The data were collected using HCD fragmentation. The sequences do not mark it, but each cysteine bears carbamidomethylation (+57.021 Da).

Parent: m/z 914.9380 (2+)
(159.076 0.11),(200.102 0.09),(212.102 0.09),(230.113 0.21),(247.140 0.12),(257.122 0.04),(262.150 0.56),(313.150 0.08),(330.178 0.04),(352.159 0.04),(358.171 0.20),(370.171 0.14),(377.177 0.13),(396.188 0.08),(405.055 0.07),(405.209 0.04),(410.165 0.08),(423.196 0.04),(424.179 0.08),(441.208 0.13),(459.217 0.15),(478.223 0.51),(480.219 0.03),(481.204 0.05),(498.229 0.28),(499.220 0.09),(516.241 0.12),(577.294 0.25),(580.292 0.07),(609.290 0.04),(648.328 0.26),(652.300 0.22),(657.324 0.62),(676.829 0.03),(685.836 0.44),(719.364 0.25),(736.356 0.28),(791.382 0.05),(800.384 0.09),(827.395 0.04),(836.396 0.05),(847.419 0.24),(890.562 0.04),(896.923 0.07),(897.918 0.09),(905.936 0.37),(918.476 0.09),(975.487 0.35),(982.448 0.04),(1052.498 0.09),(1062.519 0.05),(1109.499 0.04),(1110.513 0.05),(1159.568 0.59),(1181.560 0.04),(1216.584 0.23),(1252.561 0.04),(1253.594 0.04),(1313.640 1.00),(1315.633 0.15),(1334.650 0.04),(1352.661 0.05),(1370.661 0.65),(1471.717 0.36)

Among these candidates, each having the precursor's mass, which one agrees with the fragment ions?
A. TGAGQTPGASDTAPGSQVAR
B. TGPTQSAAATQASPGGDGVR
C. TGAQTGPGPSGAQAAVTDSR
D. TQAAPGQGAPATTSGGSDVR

(C)
Count the b and y ions that match: 9 for A, 2 for B, 28 for C and 2 for D.

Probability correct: 99%
Annotated peaks: y(14) at 1313.64 | y(15) at 1370.66 | y(14)++ at 657.32 | y(12) at 1159.57 | y(2) at 262.15 | y(4) at 478.22 | y(15)++ at 685.84 | prec-H2O++ at 905.94 | y(16) at 1471.72 | y(10) at 975.49 | b(6)-H2O at 498.23 | y(16)++ at 736.36 | y(6) at 648.33 | y(5) at 577.29 | y(7) at 719.36 | y(8) at 847.42 | y(13) at 1216.58 | b(8)-H2O at 652.30 | b(3) at 230.11 | b(4) at 358.17 | b(5) at 459.22 | y(3) at 377.18 | b(5)-H2O at 441.21 | b(6) at 516.24 | b(2) at 159.08 | y(9) at 918.48 | y(17)++ at 800.38 | internal AQ at 200.10 | b(3)-H2O at 212.10 | b(6)-NH3 at 499.22 | internal PGPSG at 396.19 | internal TGPG at 313.15 | y(12)++ at 580.29 | b(10)-H2O at 836.40 | b(13) at 1110.51 | y(15)-H2O at 1352.66 | y(17)-H2O++ at 791.38 | y(11) at 1062.52 | b(12) at 982.45 | y(18)-NH3++ at 827.40 | b(14) at 1181.56 | internal GAQ at 257.12 | a(4) at 330.18 | b(16)-NH3 at 1334.65 | y(15)-H2O++ at 676.83